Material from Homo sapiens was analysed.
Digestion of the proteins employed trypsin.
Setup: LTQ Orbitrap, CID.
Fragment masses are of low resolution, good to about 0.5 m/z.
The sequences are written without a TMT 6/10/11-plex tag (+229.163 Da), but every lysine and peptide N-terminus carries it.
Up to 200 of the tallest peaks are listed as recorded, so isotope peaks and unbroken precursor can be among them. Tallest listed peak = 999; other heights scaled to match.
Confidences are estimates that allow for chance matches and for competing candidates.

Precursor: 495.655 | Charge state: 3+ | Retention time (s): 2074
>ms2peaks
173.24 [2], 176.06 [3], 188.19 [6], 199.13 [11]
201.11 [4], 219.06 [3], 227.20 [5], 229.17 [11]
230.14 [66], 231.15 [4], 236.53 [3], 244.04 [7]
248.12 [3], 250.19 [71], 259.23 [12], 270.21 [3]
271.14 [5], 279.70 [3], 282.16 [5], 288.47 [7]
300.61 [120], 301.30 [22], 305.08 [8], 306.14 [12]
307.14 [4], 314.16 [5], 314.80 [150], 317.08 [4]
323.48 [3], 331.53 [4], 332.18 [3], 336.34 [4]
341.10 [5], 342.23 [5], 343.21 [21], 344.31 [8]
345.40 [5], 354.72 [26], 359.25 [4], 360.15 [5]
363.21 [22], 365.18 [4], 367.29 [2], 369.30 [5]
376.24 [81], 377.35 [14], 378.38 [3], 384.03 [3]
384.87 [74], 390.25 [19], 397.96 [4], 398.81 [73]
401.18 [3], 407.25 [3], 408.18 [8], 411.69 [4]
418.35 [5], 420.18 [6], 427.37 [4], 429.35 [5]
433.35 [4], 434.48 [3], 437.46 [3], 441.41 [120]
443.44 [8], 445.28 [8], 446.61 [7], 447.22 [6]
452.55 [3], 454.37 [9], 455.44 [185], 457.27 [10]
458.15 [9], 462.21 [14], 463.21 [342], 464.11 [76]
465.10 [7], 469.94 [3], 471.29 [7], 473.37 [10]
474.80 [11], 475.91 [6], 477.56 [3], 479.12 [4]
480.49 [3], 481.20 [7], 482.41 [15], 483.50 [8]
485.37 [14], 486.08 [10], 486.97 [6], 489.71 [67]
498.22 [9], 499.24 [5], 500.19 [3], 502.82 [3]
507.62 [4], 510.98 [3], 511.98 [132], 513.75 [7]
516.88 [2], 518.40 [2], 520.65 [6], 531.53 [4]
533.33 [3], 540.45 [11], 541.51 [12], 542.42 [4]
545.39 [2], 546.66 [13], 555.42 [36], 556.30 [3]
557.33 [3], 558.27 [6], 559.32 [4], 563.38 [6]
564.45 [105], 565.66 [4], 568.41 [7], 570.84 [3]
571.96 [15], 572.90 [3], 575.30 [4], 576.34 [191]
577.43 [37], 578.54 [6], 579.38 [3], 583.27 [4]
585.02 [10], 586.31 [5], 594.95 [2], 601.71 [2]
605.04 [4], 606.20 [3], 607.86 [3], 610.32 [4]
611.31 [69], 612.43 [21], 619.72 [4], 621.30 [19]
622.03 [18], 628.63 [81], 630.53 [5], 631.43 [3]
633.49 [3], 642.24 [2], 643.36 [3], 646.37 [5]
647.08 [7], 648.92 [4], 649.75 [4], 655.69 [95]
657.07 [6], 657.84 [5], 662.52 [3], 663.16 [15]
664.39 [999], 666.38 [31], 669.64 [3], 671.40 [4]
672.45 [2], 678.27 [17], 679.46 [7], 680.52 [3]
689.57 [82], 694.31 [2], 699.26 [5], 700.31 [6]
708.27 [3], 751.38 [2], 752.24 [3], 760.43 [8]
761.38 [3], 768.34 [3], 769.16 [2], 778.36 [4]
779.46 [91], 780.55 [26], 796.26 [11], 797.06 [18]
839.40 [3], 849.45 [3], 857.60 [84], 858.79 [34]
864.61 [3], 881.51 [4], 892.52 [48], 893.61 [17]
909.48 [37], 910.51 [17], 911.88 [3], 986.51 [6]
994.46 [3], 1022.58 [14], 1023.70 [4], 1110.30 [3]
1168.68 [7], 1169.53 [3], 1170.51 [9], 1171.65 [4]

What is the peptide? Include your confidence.
IREPALLSK - almost certain

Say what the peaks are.
y1: 376.24
y2: 463.21
y3: 576.34
y4: 689.57
y6: 857.60
b1: 343.21
b2^2: 250.19
b3: 628.63
b3^2: 314.80
b4^2: 363.21
b5^2: 398.81
b6: 909.48
b6^2: 455.44
b7^2: 511.98
b8^2: 555.42
b3-NH3: 611.31
b5-NH3: 779.46
b6-NH3: 892.52
p-H2O^3: 489.71
y1 13C: 377.35
y2 13C: 464.11
y3 13C: 577.43
b3-NH3 13C: 612.43
b5-NH3 13C: 780.55
y6 13C: 858.79
b6-NH3 13C: 893.61
b6 13C: 910.51

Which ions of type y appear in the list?
y1, y2, y3, y4 and y6.

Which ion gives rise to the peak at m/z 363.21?
The ion observed at m/z 363.21 is b4^2. It represents the first 4 residues (IREP), charge 2+.

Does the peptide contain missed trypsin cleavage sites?
The missed-cleavage count is 1, with no cut after R2.

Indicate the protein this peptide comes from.
Helicase-like transcription factor (HLTF, Q14527), residues 515 to 523.